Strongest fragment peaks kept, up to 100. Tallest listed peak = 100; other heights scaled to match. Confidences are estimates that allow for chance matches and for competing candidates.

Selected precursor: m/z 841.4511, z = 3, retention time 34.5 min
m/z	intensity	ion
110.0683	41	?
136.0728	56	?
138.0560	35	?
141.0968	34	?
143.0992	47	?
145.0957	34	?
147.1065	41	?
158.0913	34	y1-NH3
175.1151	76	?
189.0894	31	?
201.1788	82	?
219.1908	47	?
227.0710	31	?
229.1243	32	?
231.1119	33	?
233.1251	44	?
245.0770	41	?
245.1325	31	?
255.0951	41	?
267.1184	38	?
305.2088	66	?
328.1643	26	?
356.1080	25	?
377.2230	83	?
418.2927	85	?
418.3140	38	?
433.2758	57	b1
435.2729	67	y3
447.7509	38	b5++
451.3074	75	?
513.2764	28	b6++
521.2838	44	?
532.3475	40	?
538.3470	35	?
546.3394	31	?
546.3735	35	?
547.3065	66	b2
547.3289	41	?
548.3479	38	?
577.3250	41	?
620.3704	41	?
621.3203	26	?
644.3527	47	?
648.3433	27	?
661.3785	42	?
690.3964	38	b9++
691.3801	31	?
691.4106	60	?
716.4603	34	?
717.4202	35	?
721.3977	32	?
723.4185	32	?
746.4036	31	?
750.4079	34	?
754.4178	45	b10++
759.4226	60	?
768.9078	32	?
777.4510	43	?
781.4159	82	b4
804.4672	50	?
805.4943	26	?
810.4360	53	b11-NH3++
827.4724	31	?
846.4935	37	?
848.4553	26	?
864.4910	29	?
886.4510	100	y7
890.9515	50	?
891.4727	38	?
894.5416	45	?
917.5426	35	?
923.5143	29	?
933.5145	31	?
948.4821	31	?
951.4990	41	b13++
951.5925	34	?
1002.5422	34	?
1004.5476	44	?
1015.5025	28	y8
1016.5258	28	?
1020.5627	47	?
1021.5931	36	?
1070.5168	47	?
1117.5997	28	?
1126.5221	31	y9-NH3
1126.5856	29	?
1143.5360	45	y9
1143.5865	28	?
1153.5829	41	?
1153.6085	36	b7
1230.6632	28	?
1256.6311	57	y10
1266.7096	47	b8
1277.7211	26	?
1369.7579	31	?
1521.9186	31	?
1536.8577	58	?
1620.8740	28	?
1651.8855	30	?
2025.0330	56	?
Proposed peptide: (itraq8)-QNPHLMQLIQEHQADFLR 99%
PTMs: an iTRAQ 8-plex tag on the N-terminus; Calculated monoisotopic mass: 2521.3167 Da; Intensity explained: 22%; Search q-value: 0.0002; Protein: DNA repair protein RAD23 (Ahy_A04g017094, A0A445D9W3); Measured neutral mass: 2521.331 Da; Stretches of unproven order: P3-H4, H12-Q13, A14-D15, F16-R18

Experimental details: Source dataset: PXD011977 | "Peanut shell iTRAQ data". The sample was prepared from Arachis hypogaea. The peptides come from proteins digested with trypsin. Data were collected on TripleTOF 5600.